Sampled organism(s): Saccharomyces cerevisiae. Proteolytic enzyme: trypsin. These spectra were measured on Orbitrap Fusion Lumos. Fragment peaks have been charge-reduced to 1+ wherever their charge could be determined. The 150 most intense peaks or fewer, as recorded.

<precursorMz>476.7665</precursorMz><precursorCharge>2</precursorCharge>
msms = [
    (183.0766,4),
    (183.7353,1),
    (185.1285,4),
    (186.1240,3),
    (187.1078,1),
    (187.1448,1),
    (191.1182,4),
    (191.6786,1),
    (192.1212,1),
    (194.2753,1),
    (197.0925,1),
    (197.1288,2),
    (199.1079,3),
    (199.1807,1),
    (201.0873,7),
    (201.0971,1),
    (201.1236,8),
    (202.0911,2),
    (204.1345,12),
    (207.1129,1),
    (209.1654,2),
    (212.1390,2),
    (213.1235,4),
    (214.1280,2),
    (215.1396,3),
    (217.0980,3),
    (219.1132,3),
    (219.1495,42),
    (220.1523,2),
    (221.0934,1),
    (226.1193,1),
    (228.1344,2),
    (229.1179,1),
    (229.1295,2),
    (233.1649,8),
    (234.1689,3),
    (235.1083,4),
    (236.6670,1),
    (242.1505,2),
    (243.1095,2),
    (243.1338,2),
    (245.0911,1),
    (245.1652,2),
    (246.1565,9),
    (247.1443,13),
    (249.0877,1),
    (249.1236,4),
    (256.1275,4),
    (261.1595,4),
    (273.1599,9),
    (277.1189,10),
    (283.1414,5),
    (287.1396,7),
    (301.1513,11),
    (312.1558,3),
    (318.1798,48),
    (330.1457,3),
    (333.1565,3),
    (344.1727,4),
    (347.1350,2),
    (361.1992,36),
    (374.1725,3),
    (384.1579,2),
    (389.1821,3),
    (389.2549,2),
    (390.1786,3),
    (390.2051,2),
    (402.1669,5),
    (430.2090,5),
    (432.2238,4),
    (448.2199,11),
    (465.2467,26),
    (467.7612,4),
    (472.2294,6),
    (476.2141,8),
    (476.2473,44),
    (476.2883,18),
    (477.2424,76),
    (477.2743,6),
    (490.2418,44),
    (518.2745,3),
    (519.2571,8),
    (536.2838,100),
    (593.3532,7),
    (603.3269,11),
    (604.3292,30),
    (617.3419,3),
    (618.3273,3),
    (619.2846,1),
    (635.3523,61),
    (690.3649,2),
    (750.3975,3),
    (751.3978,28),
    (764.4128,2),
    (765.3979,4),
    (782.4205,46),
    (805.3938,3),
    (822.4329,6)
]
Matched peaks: y2-H2O = 186.1240, y2-NH3 = 187.1078, internal-AF-CO = 191.1182, internal-AF-CO isotope = 192.1212, y2 = 204.1345, internal-AF = 219.1132, internal-FV-CO = 219.1495, internal-FV-CO isotope = 220.1523, internal-LF-CO = 233.1649, internal-LF-CO isotope = 234.1689, internal-FV = 247.1443, internal-LF = 261.1595, y3-NH3 = 301.1513, b3 = 318.1798, internal-AFN = 333.1565, internal-AFNG = 390.1786, internal-VAFN = 432.2238, y4-NH3 = 448.2199, y4 = 465.2467, precursor-H2O 2+ = 467.7612, y5-NH3 = 519.2571, y5 = 536.2838, b6-H2O = 617.3419, y6-NH3 = 618.3273, b6 = 635.3523, y7-NH3 = 765.3979, y7 = 782.4205
Peptide: GLFVAFNGK (0.99)
Mods: none
Chemical formula: C46H69N11O11
Precursor error: +0.7 ppm
Explained intensity: 47%
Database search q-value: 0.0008
Protein match: rRNA biogenesis protein RRP5 (RRP5, Q05022)
Protein positions: 808-816
Measured neutral mass: 951.518 Da